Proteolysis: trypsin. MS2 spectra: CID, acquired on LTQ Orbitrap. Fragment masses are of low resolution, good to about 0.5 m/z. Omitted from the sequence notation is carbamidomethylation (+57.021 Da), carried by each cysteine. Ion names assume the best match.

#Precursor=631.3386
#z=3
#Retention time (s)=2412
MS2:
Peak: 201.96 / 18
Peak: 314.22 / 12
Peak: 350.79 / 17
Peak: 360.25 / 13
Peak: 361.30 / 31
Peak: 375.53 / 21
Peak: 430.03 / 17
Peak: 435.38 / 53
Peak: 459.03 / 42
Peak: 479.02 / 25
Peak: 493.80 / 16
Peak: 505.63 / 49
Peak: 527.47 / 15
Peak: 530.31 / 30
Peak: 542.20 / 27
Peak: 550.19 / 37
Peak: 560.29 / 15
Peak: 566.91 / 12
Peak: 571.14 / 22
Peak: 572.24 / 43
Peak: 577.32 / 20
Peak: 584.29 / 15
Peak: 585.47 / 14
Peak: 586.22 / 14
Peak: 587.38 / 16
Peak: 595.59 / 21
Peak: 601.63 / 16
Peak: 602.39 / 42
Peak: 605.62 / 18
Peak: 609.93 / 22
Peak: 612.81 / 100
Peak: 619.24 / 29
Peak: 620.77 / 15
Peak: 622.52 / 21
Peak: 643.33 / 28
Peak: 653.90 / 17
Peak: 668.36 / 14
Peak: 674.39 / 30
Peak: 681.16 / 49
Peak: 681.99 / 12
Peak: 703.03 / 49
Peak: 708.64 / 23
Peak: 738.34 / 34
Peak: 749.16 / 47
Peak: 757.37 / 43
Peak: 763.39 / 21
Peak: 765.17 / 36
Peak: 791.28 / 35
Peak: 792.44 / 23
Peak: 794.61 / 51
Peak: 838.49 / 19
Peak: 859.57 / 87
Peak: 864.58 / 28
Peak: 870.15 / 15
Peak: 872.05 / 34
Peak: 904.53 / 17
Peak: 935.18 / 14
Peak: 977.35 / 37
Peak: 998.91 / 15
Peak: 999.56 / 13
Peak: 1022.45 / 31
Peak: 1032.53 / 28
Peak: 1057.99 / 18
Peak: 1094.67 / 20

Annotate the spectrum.
m/z 602.39: y5
m/z 749.16: y6 +F
m/z 1022.45: y9 +SAD
m/z 668.36: y12 2+ +SIL
m/z 757.37: b7
m/z 572.24: b11 2+
m/z 681.16: b13 2+ +FA
m/z 738.34: b14 2+ +N
m/z 859.57: b16 2+ +LE
m/z 584.29: y5-H2O
m/z 361.30: a3
m/z 864.58: y7 or y16-NH3 2+

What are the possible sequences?
M(+15.99)KIAPSILSADFANLER (almost certain)

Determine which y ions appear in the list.
y5, y6, y9 and y12.

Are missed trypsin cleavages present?
1, on the C-terminal side of K2.

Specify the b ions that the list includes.
b7, b11, b13, b14 and b16.